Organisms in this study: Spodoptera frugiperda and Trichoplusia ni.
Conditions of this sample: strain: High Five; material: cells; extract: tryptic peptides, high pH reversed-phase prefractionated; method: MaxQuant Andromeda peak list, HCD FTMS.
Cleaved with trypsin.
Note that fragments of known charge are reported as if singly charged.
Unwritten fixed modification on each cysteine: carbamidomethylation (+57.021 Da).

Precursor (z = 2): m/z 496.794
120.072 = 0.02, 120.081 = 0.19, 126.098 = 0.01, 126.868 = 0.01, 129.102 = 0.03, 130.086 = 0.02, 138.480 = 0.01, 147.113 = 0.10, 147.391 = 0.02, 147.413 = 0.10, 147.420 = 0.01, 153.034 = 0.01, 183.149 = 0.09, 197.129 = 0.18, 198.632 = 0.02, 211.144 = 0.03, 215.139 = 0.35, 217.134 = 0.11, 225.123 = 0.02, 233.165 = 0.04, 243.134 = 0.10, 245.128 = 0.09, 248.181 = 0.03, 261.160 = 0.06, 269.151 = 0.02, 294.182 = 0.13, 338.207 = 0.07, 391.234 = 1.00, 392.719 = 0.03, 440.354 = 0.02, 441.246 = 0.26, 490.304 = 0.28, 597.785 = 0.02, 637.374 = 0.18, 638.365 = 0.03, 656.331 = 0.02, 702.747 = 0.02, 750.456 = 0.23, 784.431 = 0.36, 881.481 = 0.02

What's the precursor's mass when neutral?
Taking the proton mass 1.00728 off the m/z and then multiplying by 2 gives 991.573 Da.

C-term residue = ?
Lysine, i.e. K.

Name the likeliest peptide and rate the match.
ELLFVPFK [very strong, 99%]

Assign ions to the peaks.
147.113 = y1 | 294.182 = y2 | 391.234 = y3 | 490.304 = y4 | 637.374 = y5 | 750.456 = y6 | 243.134 = b2 | 129.102 = y1-H2O | 130.086 = y1-NH3 | 225.123 = b2-H2O | 338.207 = b3-H2O | 215.139 = a2 | 197.129 = internal-VP | 217.134 = internal-PF-CO | 233.165 = internal-LF-CO | 245.128 = internal-PF | 261.160 = internal-LF | 120.081 = F immonium

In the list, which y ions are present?
y1, y2, y3, y4, y5 and y6.

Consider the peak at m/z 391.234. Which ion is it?
m/z 391.234: y3, the last 3 residues (PFK), charge 1+.

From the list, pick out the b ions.
b2.